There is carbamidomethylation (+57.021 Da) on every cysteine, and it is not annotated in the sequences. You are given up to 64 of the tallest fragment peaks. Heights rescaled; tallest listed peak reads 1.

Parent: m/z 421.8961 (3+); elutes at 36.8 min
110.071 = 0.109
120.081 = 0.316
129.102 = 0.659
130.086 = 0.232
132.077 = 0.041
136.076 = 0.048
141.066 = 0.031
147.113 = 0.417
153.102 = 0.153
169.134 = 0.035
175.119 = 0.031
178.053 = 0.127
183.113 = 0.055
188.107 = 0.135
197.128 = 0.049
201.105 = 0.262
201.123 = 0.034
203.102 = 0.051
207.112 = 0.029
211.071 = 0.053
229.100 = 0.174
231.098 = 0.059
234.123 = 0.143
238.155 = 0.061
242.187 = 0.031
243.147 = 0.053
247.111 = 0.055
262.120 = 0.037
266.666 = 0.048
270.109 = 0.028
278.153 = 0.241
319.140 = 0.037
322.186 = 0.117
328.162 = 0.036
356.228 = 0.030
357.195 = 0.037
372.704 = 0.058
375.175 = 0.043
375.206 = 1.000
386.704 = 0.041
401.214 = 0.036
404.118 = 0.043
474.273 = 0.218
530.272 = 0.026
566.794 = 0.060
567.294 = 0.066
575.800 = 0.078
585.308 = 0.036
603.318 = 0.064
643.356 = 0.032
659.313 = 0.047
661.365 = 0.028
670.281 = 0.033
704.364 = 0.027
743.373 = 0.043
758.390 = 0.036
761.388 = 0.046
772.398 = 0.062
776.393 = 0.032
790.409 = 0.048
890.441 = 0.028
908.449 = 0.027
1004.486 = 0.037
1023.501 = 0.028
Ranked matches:
1. IKNFGTEVPMK (prob. 0.99)
Mass error: -2.2 ppm; Intensity explained: 77%; Bonds covered: 10 of 10; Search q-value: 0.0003; Observed mass: 1262.666 Da
Identified fragments: y1 +K = 147.113, y2 +M = 278.153, y3 +P = 375.206, y3 2+ = 188.107, y4 +V = 474.273, y5 +E = 603.318, y6 +T = 704.364, y7 +G = 761.388, y8 +F = 908.449, y10 2+ +KN = 575.800, b2 +IK = 242.187, b3 +N = 356.228, b6 +FGT = 661.365, b7 +E = 790.409, y1-H2O = 129.102, y1-NH3 = 130.086, y3-H2O = 357.195, y5-H2O = 585.308, y7-H2O = 743.373, y8-H2O = 890.441, y9-H2O = 1004.486, y10-H2O 2+ = 566.794, b4-H2O 2+ = 243.147, b6-H2O = 643.356, b7-H2O = 772.398, b7-H2O 2+ = 386.704, int VP-CO = 169.134, int VP = 197.128, int PM-CO = 201.105, int TE-CO = 203.102, int PM = 229.100, int TE = 231.098, int NF-CO = 234.123, int NF = 262.120, int NFG = 319.140, Imm-F = 120.081, y10-H2O 2+ iso1 = 567.294

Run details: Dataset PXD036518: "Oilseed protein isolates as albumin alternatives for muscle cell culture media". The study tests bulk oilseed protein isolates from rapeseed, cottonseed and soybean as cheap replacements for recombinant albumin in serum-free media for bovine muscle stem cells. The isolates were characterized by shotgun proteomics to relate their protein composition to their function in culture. Experimental condition: organism: Brassica napus; material: rapeseed protein isolate; extract: alkaline extraction, acid precipitation, soluble at pH 7.2, ultrafiltration 3 kDa. Digestion of the proteins employed trypsin. For these measurements the instrument was Orbitrap Exploris 480 and fragmentation was done by HCD.